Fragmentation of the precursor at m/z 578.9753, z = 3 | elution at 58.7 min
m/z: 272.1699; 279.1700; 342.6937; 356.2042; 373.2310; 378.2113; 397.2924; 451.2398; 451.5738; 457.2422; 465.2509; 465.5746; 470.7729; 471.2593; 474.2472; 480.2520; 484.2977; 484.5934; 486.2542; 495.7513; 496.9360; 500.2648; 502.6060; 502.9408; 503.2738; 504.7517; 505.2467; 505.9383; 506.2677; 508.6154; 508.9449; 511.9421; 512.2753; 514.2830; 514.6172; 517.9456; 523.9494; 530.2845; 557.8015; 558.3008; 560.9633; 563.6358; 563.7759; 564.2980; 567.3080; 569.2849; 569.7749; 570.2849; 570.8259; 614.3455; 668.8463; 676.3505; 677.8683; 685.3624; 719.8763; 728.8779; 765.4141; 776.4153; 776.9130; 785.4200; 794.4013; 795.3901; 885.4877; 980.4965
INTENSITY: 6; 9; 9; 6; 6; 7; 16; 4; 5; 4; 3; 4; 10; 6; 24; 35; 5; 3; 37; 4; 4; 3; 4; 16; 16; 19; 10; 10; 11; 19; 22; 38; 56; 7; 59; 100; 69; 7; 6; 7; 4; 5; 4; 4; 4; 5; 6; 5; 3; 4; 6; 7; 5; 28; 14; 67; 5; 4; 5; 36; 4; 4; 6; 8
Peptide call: RGAAKEAAGKSSGPTSLF
Estimated probability: 99%
Modified residues: none; Precursor mass error: -1.1 ppm; Intensity explained: 26%; Backbone bonds with an ion: 11 of 17; Source protein: Heterogeneous nuclear ribonucleoprotein U (HNRNPU, Q00839); Order not shown by the fragments: R1-A4, E6-A7, G9-K10, P14-T15
Ion assignments: y2 = 279.1700, y5 = 564.2980, y8 = 795.3901, y10 = 980.4965, b4 = 356.2042, b5 = 484.2977, b7++ = 342.6937, b8++ = 378.2113, b10++ = 470.7729, b11++ = 514.2830, b12++ = 557.8015, b15++ = 685.3624, b16++ = 728.8779, b17++ = 785.4200, b15-H2O++ = 676.3505, b16-H2O++ = 719.8763, b17-H2O++ = 776.4153, b17-NH3++ = 776.9130, b12++ isotope = 558.3008

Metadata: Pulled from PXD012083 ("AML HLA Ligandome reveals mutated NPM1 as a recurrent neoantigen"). The sample was obtained from Homo sapiens. The sample: material: peripheral blood mononuclear cells; clinical group: acute myeloid leukemia; extract: HLA-bound peptides (immunoprecipitation). No protease step here; the peptides were measured undigested. MS2 fragmentation method: CID.